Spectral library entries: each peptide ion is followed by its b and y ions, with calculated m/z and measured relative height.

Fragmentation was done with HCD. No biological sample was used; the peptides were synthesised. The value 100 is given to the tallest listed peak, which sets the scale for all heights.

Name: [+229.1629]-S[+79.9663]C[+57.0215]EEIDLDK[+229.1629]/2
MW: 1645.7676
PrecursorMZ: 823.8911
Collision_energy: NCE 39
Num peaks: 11
376.276 100 y1
397.169 9 b1
491.303 15 y2
604.387 41 y3
686.242 3 b3
719.414 23 y4
815.284 4 b4
832.498 9 y5
961.540 6 y6
1043.395 3 b6
1250.614 4 y8

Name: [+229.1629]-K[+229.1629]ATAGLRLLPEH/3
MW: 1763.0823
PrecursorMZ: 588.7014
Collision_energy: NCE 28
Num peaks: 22
156.077 100 y1
285.119 3 y2
294.218 6 b1^2
329.736 6 b2^2
380.260 9 b3^2
382.172 23 y3
415.779 5 b4^2
444.289 3 b5^2
467.777 1 y8^2
495.256 2 y4
500.831 2 b6^2
578.882 10 b7^2
587.428 2 b1
608.340 1 y5
635.424 5 b8^2
691.966 28 b9^2
740.492 2 b10^2
805.014 85 b11^2
934.547 2 y8
1005.584 3 y9
1106.632 2 y10
1177.669 2 y11

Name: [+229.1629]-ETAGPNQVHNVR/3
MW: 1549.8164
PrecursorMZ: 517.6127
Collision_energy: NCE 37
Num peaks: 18
175.119 23 y1
263.148 12 y4^2
274.187 5 y2
359.213 7 b1
388.230 17 y3
460.260 16 b2
482.260 3 y8^2
525.289 54 y4
531.298 30 b3
588.319 100 b4
624.358 28 y5
752.416 16 y6
799.415 23 b6
866.459 12 y7
927.473 11 b7
963.512 3 y8
1020.533 3 y9
1026.542 3 b8

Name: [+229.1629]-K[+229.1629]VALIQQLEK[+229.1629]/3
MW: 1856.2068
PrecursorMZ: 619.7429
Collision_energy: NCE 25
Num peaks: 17
343.752 1 b2^2
376.276 4 y1
379.270 3 b3^2
435.812 7 b4^2
437.763 2 y5^2
492.355 12 b5^2
505.318 9 y2
556.384 14 b6^2
620.413 100 b7^2
676.955 9 b8^2
741.476 4 b9^2
746.461 6 y4
870.618 1 b4
874.520 4 y5
983.702 2 b5
987.604 2 y6
1111.760 1 b6

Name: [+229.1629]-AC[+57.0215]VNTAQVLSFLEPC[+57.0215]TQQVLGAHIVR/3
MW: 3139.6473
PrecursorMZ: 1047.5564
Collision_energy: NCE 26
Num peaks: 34
175.119 5 y1
274.187 3 y2
387.271 3 y3
524.330 8 y4
560.306 3 b3
595.367 4 y5
652.389 18 y6
739.898 72 y13^2
765.473 15 y7
775.397 4 b5
804.420 8 y14^2
846.434 11 b6
860.962 3 y15^2
864.541 5 y8
934.496 7 y16^2
974.493 28 b7
978.012 3 y17^2
992.600 7 y9
1034.554 3 y18^2
1073.561 22 b8
1120.659 5 y10
1186.645 21 b9
1221.706 6 y11
1273.677 12 b10
1377.699 4 b23^2
1381.737 5 y12
1420.746 7 b11
1478.790 100 y13
1483.775 4 b25^2
1533.830 8 b12
1607.832 24 y14
1662.872 36 b13
1720.916 7 y15
1955.017 4 y17

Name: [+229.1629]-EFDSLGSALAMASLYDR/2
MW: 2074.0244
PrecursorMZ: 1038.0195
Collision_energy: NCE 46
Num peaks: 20
175.119 81 y1
290.146 7 y2
359.213 74 b1
453.209 5 y3
506.281 20 b2
566.293 5 y4
621.308 100 b3
653.325 3 y5
708.340 63 b4
724.362 3 y6
821.424 17 b5
855.403 3 y7
878.446 27 b6
926.440 3 y8
965.478 30 b7
1036.515 19 b8
1110.561 2 y10
1149.599 5 b9
1220.636 3 b10
1254.615 3 y12

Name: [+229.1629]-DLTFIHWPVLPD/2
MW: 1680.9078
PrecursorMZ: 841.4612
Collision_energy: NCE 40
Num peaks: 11
231.098 31 y2
344.182 6 y3
345.197 16 b1
458.281 8 b2
478.774 26 b6^2
559.329 33 b3
571.813 7 b7^2
620.340 21 b8^2
706.397 92 b4
819.481 100 b5
956.540 16 b6

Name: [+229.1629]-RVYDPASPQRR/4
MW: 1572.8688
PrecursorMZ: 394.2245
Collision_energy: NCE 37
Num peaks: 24
175.119 22 y1
193.639 9 b1^2
243.174 2 b2^2
271.156 2 y7^3
278.669 5 y4^2
322.185 5 y5^2
324.705 7 b3^2
331.220 1 y2
357.704 8 y6^2
382.219 100 b4^2
386.271 2 b1
406.230 50 y7^2
430.745 14 b5^2
459.279 1 y3
466.264 7 b6^2
485.340 1 b2
509.780 2 b7^2
545.275 2 y9^2
556.331 4 y4
558.306 3 b8^2
643.363 3 y5
648.403 3 b3
714.401 3 y6
763.430 5 b4

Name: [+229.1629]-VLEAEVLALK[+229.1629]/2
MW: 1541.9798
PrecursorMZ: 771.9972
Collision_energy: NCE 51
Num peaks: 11
329.239 100 b1
376.276 31 y1
442.323 47 b2
489.360 16 y2
560.397 10 y3
571.365 78 b3
642.402 45 b4
673.481 3 y4
771.445 64 b5
870.513 11 b6
983.597 2 b7

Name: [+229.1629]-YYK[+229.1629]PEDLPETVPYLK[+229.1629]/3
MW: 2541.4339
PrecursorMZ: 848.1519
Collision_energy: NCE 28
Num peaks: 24
375.242 16 y4^2
376.276 10 y1
393.234 3 b1
424.776 2 y5^2
457.281 8 b3^2
489.360 9 y2
556.297 2 b2
570.329 8 b5^2
588.347 6 y8^2
627.842 94 b6^2
652.423 5 y3
684.384 43 b7^2
732.911 5 b8^2
749.476 100 y4
797.432 19 b9^2
897.490 57 b11^2
913.555 3 b3
949.592 5 y6
1027.548 1 b13^2
1075.611 2 y14^2
1175.687 10 y8
1254.677 3 b6
1288.771 11 y9
1367.761 4 b7

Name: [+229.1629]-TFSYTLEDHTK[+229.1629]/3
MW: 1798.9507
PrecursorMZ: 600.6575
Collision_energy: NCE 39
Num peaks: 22
307.695 29 y3^2
331.218 11 b1
365.208 11 y4^2
376.276 64 y1
429.730 4 y5^2
477.323 100 y2
478.286 8 b2
486.272 4 y6^2
536.795 3 y7^2
565.318 50 b3
614.382 35 y3
662.325 6 b9^2
712.848 4 b10^2
728.382 40 b4
729.409 36 y4
829.429 53 b5
858.452 18 y5
942.513 15 b6
971.536 3 y6
1071.556 13 b7
1072.584 7 y7
1186.583 31 b8

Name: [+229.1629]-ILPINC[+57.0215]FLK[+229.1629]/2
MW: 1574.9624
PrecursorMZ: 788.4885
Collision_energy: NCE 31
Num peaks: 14
343.254 50 b1
376.276 14 y1
456.338 90 b2
489.360 5 y2
560.823 5 y7^2
617.365 19 y8^2
636.428 5 y3
666.475 4 b4
796.459 5 y4
910.502 14 y5
1087.617 5 b7
1120.639 100 y7
1200.701 4 b8
1233.723 38 y8

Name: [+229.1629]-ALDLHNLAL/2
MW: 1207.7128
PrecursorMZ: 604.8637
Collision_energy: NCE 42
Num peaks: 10
132.102 1 y1
203.139 2 y2
301.207 6 b1
390.234 41 b5^2
414.291 5 b2
447.256 39 b6^2
503.798 2 b7^2
529.318 100 b3
642.402 75 b4
779.461 3 b5

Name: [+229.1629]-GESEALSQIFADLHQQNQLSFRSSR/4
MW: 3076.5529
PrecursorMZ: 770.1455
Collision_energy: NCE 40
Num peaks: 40
175.119 11 y1
262.151 3 y2
287.192 2 b1
349.183 6 y3
416.234 7 b2
496.587 6 y12^3
503.266 9 b3
547.789 3 y9^2
596.303 1 y15^3
611.818 7 y10^2
632.309 61 b4
645.326 2 y16^3
652.353 2 y5
675.847 18 y11^2
703.346 100 b5
739.385 2 y6
744.377 20 y12^2
792.412 9 y20^3
800.919 47 y13^2
816.430 33 b6
852.469 2 y7
858.432 13 y14^2
864.444 1 b14^2
893.951 21 y15^2
903.462 18 b7
967.485 38 y16^2
968.488 12 b24^3
980.527 2 y8
1024.027 14 y17^2
1031.521 20 b8
1049.524 1 b17^2
1088.056 3 y18^2
1094.570 2 y9
1131.572 7 y19^2
1144.605 4 b9
1222.629 2 y10
1223.633 2 y21^2
1291.673 3 b10
1350.687 2 y11
1477.737 1 b12